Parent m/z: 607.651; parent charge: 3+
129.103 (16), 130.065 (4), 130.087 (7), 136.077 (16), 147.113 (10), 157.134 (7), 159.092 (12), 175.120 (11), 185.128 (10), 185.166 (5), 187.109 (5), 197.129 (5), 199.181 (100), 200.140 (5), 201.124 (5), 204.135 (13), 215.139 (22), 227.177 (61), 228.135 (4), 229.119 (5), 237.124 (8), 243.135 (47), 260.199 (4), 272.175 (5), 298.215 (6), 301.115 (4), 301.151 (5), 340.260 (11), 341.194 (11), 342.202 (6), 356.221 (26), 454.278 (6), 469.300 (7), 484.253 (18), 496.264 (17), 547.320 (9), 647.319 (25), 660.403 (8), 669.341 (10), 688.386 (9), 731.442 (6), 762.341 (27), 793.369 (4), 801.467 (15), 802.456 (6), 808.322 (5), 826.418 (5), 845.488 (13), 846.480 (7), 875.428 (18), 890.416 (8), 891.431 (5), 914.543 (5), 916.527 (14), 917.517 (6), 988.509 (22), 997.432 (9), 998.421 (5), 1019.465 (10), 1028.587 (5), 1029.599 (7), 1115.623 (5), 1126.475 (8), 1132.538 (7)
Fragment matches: y1 +K = 147.113, y2 +G = 204.135, y3 +H = 341.194, y4 +L = 454.278, y8 = 997.432, y9 +E = 1126.475, b2 +II = 227.177, b3 +L = 340.260, b4 +E = 469.300, y1-H2O = 129.103, y1-NH3 = 130.087, y2-NH3 = 187.109, a2 = 199.181, internal ILE = 356.221, Imm-Y = 136.077
Leading candidate: IILEIIEGM[+31.9898]C[+57.0215]YLHGK
How sure: probable, 90%
Other contenders: none
Elemental formula: C81H133N19O24S2 | Calculated monoisotopic mass: 1819.9212 Da | Intensity explained: 39% | Bonds covered: 9 of 14 | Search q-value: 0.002 | Protein match: Receptor-interacting serine/threonine-protein kinase 1 (RIPK1, Q13546) | Location: 118-132 | Taxon: Homo sapiens | Order taken from the database: G8-Y11

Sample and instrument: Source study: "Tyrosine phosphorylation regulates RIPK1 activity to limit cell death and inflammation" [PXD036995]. The sample under study is from Homo sapiens. Experimental condition: strain: HEK293T; material: cells; genotype: overexpression of Flag-tagged human RIPK1; treatment: anti-Flag pull-down of Flag-RIPK1; extract: anti-Flag immunoprecipitate, in-gel tryptic digest. enzyme=trypsin. The mass spectrometer used was Orbitrap Fusion, with HCD as the fragmentation method.